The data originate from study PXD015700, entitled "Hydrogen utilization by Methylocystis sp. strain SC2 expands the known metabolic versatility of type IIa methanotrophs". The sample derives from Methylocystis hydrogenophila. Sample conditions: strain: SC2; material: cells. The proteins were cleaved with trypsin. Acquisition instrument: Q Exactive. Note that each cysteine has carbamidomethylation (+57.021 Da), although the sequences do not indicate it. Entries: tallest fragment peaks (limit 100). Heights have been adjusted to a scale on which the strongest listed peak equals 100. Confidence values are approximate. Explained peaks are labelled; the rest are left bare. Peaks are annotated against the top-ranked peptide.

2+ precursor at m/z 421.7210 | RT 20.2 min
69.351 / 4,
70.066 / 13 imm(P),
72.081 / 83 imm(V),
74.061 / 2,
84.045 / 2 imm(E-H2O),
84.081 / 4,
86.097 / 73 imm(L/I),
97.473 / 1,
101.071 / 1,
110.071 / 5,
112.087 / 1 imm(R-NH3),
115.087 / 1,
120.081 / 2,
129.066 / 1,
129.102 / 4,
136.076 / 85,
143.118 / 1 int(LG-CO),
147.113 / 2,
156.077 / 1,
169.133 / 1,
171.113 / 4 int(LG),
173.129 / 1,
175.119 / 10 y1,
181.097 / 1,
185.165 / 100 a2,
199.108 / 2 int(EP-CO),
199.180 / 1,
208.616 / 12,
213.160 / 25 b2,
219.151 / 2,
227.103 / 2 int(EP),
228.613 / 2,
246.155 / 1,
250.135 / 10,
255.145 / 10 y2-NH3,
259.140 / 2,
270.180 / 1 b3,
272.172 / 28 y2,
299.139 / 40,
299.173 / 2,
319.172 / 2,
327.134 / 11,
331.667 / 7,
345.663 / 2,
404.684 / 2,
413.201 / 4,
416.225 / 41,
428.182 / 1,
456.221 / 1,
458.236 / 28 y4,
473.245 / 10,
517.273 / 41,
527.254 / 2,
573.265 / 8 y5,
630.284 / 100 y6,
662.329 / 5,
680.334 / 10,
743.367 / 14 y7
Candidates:
  VLGDGEPR, probability 0.99
Modifications: none | Elemental formula: C35H59N11O13 | Precursor error: -2.3 ppm | Explained intensity: 60% | Cleavages seen: 6 of 7 | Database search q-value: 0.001 | Measured neutral mass: 841.427 Da | Stretches of unproven order: G5-E6
Probable second peptide in the scan: YYTPSGR (2+), giving y3 319.172, b2 327.134, y4 416.225, b3 428.182, y5 517.273, y6 680.334